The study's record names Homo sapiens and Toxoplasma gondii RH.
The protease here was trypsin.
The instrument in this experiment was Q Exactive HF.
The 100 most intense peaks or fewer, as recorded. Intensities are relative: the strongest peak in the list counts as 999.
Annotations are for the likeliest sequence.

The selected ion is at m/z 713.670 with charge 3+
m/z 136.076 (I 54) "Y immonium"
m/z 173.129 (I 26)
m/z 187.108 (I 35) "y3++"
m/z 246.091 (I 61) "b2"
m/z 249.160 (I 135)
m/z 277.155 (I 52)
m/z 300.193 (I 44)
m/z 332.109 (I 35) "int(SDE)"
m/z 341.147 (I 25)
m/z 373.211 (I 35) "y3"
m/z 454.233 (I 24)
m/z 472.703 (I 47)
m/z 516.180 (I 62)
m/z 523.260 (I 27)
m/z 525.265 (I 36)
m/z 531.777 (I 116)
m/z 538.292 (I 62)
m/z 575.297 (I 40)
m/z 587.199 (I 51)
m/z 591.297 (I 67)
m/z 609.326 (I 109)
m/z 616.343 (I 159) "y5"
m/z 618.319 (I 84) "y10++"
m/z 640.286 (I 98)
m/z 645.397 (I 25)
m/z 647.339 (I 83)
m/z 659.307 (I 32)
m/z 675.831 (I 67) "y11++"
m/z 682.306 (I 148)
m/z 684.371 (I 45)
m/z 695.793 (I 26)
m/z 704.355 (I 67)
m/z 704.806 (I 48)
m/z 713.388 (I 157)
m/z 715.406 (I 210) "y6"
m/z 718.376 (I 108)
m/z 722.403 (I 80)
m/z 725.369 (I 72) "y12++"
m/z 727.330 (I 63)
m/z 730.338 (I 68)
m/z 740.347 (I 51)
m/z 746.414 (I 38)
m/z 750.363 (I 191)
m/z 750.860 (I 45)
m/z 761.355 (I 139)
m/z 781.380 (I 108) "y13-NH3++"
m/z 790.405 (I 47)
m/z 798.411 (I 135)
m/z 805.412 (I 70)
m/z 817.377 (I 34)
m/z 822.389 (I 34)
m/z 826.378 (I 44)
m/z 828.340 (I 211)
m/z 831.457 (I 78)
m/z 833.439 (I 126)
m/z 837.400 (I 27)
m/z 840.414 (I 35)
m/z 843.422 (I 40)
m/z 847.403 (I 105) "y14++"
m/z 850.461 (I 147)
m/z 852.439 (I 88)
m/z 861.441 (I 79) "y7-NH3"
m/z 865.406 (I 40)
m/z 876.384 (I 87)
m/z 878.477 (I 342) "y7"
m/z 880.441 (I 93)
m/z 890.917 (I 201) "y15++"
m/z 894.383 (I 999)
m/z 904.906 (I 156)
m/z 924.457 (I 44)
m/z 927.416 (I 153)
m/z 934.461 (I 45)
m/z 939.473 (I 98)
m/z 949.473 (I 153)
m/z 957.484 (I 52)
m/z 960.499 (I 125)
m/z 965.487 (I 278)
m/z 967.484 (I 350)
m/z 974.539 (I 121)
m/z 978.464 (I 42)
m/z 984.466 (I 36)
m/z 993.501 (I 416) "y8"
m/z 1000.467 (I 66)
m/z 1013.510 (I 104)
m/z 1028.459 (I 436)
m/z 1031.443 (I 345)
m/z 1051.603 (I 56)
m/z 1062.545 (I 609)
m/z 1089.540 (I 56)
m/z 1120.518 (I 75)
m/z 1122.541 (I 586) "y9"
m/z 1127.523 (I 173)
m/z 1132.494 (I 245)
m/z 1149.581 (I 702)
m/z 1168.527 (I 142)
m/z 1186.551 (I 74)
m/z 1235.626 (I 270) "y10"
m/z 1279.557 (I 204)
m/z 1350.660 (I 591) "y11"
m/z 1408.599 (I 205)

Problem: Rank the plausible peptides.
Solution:
#1 MNLSDEVDLEDYVSRPEK | confident, 99%
Apparently also in the isolation window: RPPVC[Carbamidomethyl]GGGVSPLELASAAAEAK (3+, m/z 713.04): y7 647.339, y8 718.376, y9 831.457, y10 960.499, b10 967.484